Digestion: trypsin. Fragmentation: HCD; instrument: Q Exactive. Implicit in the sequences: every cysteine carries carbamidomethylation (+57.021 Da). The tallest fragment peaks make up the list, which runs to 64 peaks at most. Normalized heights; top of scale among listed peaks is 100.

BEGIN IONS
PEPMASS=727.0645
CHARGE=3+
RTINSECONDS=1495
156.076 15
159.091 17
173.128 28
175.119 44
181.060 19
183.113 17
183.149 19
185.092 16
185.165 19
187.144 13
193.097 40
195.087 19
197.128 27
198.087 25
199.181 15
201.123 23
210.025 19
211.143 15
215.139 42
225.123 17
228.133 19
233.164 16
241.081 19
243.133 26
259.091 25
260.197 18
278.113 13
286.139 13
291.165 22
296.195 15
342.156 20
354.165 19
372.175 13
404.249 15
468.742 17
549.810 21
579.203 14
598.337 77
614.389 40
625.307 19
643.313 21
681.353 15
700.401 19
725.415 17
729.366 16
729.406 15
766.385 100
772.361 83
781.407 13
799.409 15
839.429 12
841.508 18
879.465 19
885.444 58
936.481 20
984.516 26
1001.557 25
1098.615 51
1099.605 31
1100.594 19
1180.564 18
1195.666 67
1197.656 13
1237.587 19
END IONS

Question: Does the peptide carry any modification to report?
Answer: None to report.

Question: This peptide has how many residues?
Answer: The peptide is 20 residues long.

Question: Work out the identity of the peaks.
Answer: 260.197 is y2 +LK; 700.401 is y6; 1001.557 is y9 +STL; 1098.615 is y10 +P; 549.810 is y10(2+); 1195.666 is y11 +P; 598.337 is y11(2+); 195.087 is b2 +GH; 342.156 is b3 +F; 643.313 is b6 +TSL; 772.361 is b7 +E; 885.444 is b8 +L; 984.516 is b9 +V; 625.307 is b6-H2O; 286.139 is int PST

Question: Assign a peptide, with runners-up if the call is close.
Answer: GHFTSLELVPPSTLTTTHLK
Reliability: 99%

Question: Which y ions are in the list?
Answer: y2, y6, y9, y10 and y11.

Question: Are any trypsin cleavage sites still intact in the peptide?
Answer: No, none.